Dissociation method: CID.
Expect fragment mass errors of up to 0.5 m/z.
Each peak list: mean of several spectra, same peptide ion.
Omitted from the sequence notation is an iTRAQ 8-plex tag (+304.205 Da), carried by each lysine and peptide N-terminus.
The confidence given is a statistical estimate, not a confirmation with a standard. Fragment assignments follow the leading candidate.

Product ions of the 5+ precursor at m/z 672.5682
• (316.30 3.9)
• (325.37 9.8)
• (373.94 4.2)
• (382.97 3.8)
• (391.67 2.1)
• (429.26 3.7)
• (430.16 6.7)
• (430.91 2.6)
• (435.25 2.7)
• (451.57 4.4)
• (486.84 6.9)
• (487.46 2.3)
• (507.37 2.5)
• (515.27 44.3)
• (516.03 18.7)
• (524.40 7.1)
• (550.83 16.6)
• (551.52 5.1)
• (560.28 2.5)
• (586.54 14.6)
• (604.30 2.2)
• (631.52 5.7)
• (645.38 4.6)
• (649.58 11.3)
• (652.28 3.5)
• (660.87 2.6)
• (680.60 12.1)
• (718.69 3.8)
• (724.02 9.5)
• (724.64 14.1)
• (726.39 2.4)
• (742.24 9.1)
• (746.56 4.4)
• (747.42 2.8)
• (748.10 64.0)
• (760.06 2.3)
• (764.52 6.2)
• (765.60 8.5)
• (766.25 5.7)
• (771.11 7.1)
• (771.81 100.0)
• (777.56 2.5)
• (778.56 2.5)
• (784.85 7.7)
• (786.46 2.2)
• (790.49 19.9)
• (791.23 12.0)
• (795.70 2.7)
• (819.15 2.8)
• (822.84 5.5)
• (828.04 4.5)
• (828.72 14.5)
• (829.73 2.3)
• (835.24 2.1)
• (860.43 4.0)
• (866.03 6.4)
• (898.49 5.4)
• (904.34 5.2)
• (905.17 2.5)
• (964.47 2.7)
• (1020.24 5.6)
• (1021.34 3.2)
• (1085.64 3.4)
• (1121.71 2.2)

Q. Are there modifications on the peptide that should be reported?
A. Modifications to report: none.

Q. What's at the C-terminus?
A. That is lysine (K).

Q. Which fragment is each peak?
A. 649.58 -> y3, 325.37 -> y3^2+, 764.52 -> y4, 786.46 -> b4, 515.27 -> b7^2+, 1020.24 -> b13^2+, 1085.64 -> b14^2+

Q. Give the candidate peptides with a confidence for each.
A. FGYNAATGKYEDLMAAGIIDPTK
Confidence: very high

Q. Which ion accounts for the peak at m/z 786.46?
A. Peak at m/z 786.46, assigned b4: the first 4 residues (FGYN), charge 1+.

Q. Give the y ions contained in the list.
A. y3 and y4.